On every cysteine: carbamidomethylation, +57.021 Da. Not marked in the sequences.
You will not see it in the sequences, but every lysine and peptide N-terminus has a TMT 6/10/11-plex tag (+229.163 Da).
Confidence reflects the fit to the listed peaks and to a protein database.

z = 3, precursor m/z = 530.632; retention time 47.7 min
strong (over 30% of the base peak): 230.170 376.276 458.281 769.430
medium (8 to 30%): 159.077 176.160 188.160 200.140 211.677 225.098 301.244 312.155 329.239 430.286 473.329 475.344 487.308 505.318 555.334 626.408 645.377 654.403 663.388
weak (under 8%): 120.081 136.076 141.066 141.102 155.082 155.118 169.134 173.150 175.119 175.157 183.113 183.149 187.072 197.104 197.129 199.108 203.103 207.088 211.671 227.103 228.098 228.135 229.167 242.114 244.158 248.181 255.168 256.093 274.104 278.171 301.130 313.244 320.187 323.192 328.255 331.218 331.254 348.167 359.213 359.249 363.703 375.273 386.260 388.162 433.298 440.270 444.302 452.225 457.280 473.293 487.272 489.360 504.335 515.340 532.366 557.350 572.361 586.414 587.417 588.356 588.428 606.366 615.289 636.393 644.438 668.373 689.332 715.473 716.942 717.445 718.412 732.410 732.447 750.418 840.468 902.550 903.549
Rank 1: VEPVDASGTEK
How sure: very high
Elemental formula: C63[13C]8H118N14[15N]2O24; Theoretical neutral mass: 1588.8714 Da; Bond coverage: 10 of 10; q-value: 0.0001; Source protein: 4-trimethylaminobutyraldehyde dehydrogenase (Aldh9a1, Q9JLJ2); Location: 20-30; Organism: Mus musculus; Precursor neutral mass: 1588.874 Da; Order not shown by the fragments: none
Ion assignments: 376.276 -> y(1), 505.318 -> y(2), 606.366 -> y(3), 663.388 -> y(4), 750.418 -> y(5), 329.239 -> b(1), 458.281 -> b(2), 555.334 -> b(3), 654.403 -> b(4), 769.430 -> b(5), 840.468 -> b(6), 359.249 -> y(1)-NH3, 487.308 -> y(2)-H2O, 244.158 -> y(2)-H2O++, 588.356 -> y(3)-H2O, 645.377 -> y(4)-H2O, 323.192 -> y(4)-H2O++, 732.410 -> y(5)-H2O, 440.270 -> b(2)-H2O, 636.393 -> b(4)-H2O, 301.244 -> a(1), 430.286 -> a(2), 626.408 -> a(4), 141.066 -> internal-AS-H2O, 159.077 -> internal-AS, 169.134 -> internal-PV-CO, 187.072 -> internal-DA, 197.129 -> internal-PV, 199.108 -> internal-EP-CO, 227.103 -> internal-EP, 256.093 -> internal-DAS-H2O, 274.104 -> internal-DAS, 312.155 -> internal-PVD, 230.170 -> cleaved tag

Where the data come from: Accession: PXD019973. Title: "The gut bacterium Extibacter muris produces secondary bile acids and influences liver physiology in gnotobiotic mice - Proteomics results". The sample was sourced from Mus musculus. Experimental condition: material: liver. Enzyme: trypsin. Analysis was carried out on Q Exactive HF.